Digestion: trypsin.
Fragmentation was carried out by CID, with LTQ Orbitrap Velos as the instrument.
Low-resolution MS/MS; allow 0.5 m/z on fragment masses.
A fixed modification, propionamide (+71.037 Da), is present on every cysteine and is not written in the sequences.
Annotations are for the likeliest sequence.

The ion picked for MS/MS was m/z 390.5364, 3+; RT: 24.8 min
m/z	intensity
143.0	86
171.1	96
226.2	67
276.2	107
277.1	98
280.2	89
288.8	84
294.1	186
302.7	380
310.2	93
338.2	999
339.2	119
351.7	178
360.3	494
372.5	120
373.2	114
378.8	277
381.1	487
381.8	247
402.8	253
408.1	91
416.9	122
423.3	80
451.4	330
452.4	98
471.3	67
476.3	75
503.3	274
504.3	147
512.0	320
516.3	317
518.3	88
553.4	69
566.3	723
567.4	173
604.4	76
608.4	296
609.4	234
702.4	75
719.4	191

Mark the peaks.
- y2, 338.2
- y3, 451.4
- y3^2, 226.2
- y4, 566.3
- y8^2, 512.0
- b2, 276.2
- b4, 476.3
- b5, 604.4
- b5^2, 302.7
- b6, 719.4
- b6^2, 360.3
- b7^2, 416.9
- b6-NH3, 702.4
- y3+i, 452.4
- y4+i, 567.4

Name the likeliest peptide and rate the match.
* FKEAQDIYR (firm)

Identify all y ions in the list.
y2, y3, y4 and y8.

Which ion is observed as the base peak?
m/z 338.2, ion y2, the last 2 residues (YR), charge 1+.

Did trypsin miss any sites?
The chain stayed uncut after K2, which makes 1.